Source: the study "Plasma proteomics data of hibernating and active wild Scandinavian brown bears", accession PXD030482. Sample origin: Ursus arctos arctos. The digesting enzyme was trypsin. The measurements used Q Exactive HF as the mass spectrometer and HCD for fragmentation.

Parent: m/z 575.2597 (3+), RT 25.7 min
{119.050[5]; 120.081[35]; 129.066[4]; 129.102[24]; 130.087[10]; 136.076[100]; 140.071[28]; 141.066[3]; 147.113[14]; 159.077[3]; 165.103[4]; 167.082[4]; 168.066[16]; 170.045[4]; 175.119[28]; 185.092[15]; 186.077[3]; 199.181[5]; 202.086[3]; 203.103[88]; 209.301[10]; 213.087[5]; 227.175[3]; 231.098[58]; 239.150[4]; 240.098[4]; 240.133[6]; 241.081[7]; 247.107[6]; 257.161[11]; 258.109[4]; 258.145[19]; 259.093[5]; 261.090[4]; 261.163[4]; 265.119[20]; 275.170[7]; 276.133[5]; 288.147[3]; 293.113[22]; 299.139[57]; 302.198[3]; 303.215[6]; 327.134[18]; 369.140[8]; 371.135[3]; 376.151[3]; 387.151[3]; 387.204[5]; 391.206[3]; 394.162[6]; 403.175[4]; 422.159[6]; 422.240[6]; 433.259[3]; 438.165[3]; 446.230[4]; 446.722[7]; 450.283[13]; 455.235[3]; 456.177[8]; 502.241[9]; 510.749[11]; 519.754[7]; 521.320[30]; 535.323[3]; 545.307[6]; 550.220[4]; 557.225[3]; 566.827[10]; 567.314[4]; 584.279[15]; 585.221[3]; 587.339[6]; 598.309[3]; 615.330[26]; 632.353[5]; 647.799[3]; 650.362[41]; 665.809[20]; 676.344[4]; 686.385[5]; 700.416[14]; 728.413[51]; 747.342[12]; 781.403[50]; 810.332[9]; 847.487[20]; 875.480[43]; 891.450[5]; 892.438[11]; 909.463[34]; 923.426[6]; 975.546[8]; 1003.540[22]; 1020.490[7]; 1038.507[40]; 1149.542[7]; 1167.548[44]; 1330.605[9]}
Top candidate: TEYYEEQMEAFKR
Confidence in the match: very strong, 99%
Molecular formula: C76H110N18O26S
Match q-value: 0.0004
Protein match: Complement component C9 (C9, A0A384C7Q7)
Neutral mass: 1722.757 Da
Identified fragments: {"y1 +R": 175.119, "y2 +K": 303.215, "y3 +F": 450.283, "y4 +A": 521.320, "y4++": 261.163, "y5 +E": 650.362, "y6 +M": 781.403, "y6++": 391.206, "y7 +Q": 909.463, "y7++": 455.235, "y8 +E": 1038.507, "y8++": 519.754, "y9 +E": 1167.548, "y9++": 584.279, "y10 +Y": 1330.605, "y10++": 665.809, "y11++ +Y": 747.342, "b2 +TE": 231.098, "b3 +Y": 394.162, "b4 +Y": 557.225, "y3-NH3": 433.259, "y5-H2O": 632.353, "y7-H2O": 891.450, "y7-NH3": 892.438, "y7-H2O++": 446.230, "y7-NH3++": 446.722, "y8-H2O": 1020.490, "y8-H2O++": 510.749, "y9-H2O": 1149.542, "b2-H2O": 213.087, "b3-H2O": 376.151, "a2": 203.103, "internal EQ-H2O": 240.098, "internal EE-H2O": 241.081, "internal EQ": 258.109, "internal EE": 259.093, "internal ME": 261.090, "internal EY-CO": 265.119, "internal EY": 293.113, "internal YY-CO": 299.139, "internal YY": 327.134, "internal EEQ-H2O": 369.140, "internal EEQ": 387.151, "internal YEE": 422.159, "internal EYY-H2O": 438.165, "internal EYY": 456.177, "internal EYYE": 585.221, "imm. F": 120.081, "imm. Y": 136.076}